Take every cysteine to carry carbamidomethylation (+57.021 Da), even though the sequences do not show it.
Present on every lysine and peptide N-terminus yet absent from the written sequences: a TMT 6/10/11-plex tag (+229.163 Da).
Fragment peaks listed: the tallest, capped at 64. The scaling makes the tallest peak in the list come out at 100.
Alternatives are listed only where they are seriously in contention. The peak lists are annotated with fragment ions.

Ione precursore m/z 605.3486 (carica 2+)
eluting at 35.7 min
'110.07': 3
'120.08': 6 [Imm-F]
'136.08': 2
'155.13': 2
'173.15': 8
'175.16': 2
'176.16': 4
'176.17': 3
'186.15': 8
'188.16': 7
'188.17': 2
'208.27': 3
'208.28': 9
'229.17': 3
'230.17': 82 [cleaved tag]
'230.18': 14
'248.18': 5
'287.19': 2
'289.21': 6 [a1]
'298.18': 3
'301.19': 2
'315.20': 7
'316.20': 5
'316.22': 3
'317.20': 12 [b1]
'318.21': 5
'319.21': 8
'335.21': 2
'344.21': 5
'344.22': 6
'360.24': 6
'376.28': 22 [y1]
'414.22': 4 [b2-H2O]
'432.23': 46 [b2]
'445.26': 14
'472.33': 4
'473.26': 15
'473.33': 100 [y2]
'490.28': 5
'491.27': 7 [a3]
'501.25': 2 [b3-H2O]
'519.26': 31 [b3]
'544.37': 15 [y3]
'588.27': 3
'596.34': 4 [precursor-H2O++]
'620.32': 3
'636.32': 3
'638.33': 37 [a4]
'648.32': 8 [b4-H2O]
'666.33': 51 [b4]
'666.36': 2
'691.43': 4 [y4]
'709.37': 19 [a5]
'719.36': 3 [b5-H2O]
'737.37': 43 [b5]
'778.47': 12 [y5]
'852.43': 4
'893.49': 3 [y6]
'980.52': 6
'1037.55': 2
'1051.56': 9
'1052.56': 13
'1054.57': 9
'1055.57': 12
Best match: SDSFAPK
Confidence in the match: very strong
Not ruled out: none close
Mods: only the fixed ones
Elemental formula: C49[13C]8H90N10[15N]2O16
Explained intensity: 69%
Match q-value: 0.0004
Protein: Thyroid hormone receptor-associated protein 3 (THRAP3, Q9Y2W1)
Species: Homo sapiens
Precursor neutral mass: 1208.683 Da

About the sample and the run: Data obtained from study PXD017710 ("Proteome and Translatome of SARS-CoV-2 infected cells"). The sample under study is from Homo sapiens. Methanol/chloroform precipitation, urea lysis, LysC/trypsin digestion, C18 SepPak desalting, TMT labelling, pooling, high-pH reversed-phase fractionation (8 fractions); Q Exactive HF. Recorded for this sample: run type: fraction series; material: cells; fraction: 4. Proteolysis was carried out with trypsin. The instrument in this experiment was Q Exactive HF; ions were fragmented by HCD.